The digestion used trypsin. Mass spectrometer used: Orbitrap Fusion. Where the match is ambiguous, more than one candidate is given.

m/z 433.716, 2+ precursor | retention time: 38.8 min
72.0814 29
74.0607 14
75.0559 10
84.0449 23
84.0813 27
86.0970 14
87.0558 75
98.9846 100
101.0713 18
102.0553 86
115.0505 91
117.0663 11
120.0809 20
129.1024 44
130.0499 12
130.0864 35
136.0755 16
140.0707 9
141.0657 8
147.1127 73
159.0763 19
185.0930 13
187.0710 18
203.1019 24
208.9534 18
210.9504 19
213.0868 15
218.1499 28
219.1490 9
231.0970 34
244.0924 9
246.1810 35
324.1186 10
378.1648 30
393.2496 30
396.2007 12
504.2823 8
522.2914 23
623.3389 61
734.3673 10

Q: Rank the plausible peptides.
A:
  GGETEFVK | 0.99

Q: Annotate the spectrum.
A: 72.08 (immonium V), 74.06 (immonium T), 84.04 (immonium E-H2O), 84.08 (immonium K-NH3), 87.06 (a2), 102.06 (immonium E), 115.05 (b2), 120.08 (immonium F), 129.10 (y1-H2O), 130.09 (y1-NH3), 147.11 (y1), 159.08 (int. GE-CO), 187.07 (int. GE), 203.10 (int. ET-CO), 213.09 (int. ET-H2O), 231.10 (int. ET), 244.09 (b3), 246.18 (y2), 378.16 (int. TEF), 393.25 (y3), 396.20 (y7-H2O++), 504.28 (y4-H2O), 522.29 (y4), 623.34 (y5), 734.37 (y6-H2O)